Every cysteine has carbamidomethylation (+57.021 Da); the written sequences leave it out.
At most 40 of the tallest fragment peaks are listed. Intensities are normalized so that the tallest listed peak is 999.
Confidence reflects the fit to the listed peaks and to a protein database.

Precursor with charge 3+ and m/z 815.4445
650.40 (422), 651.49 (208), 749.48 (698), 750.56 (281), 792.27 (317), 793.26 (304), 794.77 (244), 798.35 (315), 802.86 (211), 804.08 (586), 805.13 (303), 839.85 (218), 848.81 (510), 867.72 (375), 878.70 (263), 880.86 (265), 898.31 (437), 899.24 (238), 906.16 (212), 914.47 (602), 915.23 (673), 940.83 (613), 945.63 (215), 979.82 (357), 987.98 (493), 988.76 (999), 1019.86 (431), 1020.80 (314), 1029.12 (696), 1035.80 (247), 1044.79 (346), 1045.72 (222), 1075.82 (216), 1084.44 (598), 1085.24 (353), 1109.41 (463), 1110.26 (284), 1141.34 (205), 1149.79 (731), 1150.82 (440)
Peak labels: [(650.40, "y5"), (651.49, "y5 13C"), (749.48, "y6"), (750.56, "y6 13C"), (792.27, "b14++"), (848.81, "b15++"), (898.31, "b16++"), (914.47, "y16++"), (987.98, "y17++"), (1035.80, "y18-H2O++"), (1044.79, "y18++"), (1109.41, "y19++"), (1149.79, "b20++")]
Rank 1: LNEIFPVKGELIDNLVNM(ox)LEK, 90%
Modifications: oxidation on M18; Calculated mass: 2443.3032 Da; Matched intensity: 36%; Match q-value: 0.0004; Observed mass: 2443.312 Da; Order not fixed by the main ion series: L1-N2, P6-N14, N17-E20

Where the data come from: Derived from Magallana gigas. Sample details: material: gill mitochondria; extract: phosphoprotein-enriched mitochondrial proteins. enzyme=trypsin. MS2 resolution: low (0.5 m/z tolerance).